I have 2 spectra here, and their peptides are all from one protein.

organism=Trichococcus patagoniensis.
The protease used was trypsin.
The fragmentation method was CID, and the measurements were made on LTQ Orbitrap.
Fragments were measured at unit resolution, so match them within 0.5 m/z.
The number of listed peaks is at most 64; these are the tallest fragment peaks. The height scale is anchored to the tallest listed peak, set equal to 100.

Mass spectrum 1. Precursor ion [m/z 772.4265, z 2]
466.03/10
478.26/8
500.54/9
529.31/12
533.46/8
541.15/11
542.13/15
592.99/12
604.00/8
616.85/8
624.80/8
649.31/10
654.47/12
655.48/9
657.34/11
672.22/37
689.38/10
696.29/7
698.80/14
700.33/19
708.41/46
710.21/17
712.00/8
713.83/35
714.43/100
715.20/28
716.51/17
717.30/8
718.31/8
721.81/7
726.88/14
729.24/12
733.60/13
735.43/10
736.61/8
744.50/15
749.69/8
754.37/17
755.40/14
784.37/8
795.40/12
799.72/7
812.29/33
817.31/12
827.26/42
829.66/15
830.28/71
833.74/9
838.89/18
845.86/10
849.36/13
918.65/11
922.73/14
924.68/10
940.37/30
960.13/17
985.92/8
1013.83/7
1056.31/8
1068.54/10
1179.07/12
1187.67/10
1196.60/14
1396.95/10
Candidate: SIM(+15.99)QQIIPEDLLK
Estimated confidence: almost certain
Also possible: none
What each peak is: 714.43 y6 | 830.28 b7 | 827.26 y7 | 672.22 y11^2 | 812.29 b7-H2O | 940.37 y8 | 1196.60 y10 | 1068.54 y9 | 1056.31 b9 | 604.00 b5 | 696.29 y6-H2O

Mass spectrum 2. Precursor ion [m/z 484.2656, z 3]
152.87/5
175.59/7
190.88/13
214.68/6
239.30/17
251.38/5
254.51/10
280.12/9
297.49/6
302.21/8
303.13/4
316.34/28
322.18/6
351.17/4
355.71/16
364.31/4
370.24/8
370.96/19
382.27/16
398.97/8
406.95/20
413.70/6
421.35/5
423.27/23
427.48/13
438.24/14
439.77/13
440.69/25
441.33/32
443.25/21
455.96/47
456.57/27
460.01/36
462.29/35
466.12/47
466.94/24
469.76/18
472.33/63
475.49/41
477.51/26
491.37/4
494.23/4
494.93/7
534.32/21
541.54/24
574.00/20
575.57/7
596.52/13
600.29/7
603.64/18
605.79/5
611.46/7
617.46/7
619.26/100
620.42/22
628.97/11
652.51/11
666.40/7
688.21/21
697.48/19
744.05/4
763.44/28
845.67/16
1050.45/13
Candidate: TLSVAVYNHYKR
Estimated confidence: almost certain
Also possible: none
What each peak is: 619.26 y10^2 | 472.33 b5 | 466.12 y3 | 440.69 y6^2 | 1050.45 y8 | 302.21 b3 | 666.40 y11-H2O^2 | 575.57 y9^2

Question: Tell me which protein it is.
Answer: ATP-dependent Clp protease ATP-binding subunit ClpX (clpX, A0A2T5ILN0).

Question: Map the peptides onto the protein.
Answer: TLSVAVYNHYKR (83-94), SIMQQIIPEDLLK (280-292).

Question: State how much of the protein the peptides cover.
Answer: Residues covered: 25; residues in the protein: 415; coverage: 6%.